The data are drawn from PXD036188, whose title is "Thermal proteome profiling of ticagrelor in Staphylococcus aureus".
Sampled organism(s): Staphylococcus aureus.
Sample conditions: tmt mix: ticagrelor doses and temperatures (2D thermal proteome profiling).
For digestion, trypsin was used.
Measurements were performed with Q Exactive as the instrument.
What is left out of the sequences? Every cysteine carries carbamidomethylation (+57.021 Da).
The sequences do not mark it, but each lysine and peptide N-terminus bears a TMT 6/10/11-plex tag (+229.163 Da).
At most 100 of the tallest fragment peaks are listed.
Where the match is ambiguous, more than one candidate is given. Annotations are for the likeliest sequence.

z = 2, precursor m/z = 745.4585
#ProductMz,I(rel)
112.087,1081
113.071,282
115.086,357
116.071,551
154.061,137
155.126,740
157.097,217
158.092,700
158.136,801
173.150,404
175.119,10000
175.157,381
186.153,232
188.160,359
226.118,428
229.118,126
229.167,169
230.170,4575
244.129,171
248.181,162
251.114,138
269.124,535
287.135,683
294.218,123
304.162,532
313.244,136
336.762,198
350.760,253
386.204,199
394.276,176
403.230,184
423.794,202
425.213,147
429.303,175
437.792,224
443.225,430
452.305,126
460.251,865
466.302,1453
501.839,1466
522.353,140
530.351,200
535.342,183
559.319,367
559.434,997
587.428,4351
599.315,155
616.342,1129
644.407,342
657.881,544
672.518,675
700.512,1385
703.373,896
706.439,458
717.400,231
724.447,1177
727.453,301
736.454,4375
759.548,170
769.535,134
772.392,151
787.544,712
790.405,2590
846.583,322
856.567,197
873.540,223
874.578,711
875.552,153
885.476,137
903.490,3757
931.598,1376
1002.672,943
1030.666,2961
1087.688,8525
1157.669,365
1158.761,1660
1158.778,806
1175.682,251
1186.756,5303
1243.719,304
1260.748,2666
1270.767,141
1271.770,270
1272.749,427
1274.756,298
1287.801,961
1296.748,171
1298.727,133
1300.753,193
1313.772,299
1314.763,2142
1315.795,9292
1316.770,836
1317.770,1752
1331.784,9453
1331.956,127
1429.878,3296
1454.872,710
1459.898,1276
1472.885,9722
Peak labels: immonium R-NH3 = 112.087; internal-GV = 157.097; y1-NH3 = 158.092; y1 = 175.119; internal-SGV-H2O = 226.118; internal-VE = 229.118; intact tag = 230.170; internal-SGV = 244.129; y2-NH3 = 287.135; y2 = 304.162; y3-NH3 = 386.204; y3 = 403.230; y4-NH3 = 443.225; y4 = 460.251; b5^2 = 466.302; b7-H2O^2 = 535.342; y5 = 559.319; a1 = 559.434; b1 = 587.428; y6-NH3 = 599.315; y6 = 616.342; a2 = 672.518; b2 = 700.512; y7 = 703.373; prec-H2O^2 = 736.454; a3 = 759.548; b3-H2O = 769.535; y8-H2O = 772.392; b3 = 787.544; y8 = 790.405; a4 = 846.583; b4-H2O = 856.567; b4 = 874.578; y9-H2O = 885.476; y9 = 903.490; b5 = 931.598; a6 = 1002.672; b6 = 1030.666; b7 = 1087.688; a8 = 1158.761; b8 = 1186.756; a9 = 1287.801; b9 = 1315.795
Suggested sequence: KISSGVGVER
ID confidence: 0.99
Close rivals: none found
Precursor mass error: -0.4 ppm; Share of listed intensity explained: 61%; Bond coverage: 9 of 9; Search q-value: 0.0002; From protein: Large ribosomal subunit protein bL19 (rplS, P66082); Residues: 65-74; Precursor neutral mass: 1488.902 Da